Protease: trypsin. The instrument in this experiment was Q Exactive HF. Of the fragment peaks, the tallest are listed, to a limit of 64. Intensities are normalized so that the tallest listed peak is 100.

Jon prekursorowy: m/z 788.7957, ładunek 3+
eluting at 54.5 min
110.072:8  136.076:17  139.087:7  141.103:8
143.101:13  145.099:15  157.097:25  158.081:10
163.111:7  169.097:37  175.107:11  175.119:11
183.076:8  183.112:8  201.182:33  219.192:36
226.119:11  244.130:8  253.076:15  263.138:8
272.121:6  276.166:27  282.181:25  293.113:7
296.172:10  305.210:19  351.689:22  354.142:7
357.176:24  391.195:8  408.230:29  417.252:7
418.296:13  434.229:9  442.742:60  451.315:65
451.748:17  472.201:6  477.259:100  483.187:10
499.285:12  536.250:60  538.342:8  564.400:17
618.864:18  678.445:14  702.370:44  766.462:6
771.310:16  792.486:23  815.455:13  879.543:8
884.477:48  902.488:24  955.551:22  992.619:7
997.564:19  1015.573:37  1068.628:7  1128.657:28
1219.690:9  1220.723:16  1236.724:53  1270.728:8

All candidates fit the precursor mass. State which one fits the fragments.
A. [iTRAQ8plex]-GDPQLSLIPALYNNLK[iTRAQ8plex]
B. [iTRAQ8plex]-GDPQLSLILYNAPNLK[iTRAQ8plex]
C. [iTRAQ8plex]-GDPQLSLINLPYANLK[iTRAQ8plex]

Option: A; peptide: [iTRAQ8plex]-GDPQLSLIPALYNNLK[iTRAQ8plex]. Ion matches (b and y): 14 for A, 11 for B and 11 for C.

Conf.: very high
Interpreted peaks: 477.259 -> b2, 451.315 -> y1, 1236.724 -> y8, 884.477 -> b6-H2O, 702.370 -> b4, 1015.573 -> b7, 169.097 -> int PA, 1128.657 -> b8, 282.181 -> int IPA, 902.488 -> b6, 792.486 -> y4, 955.551 -> y5, 305.210 -> whole tag, 997.564 -> b7-H2O, 618.864 -> y8++, 136.076 -> Y immonium, 564.400 -> y2, 678.445 -> y3, 815.455 -> b5, 226.119 -> int PQ, 1219.690 -> y8-NH3, 141.103 -> int PA-CO, 391.195 -> int LYN, 1068.628 -> y6, 766.462 -> y11-H2O++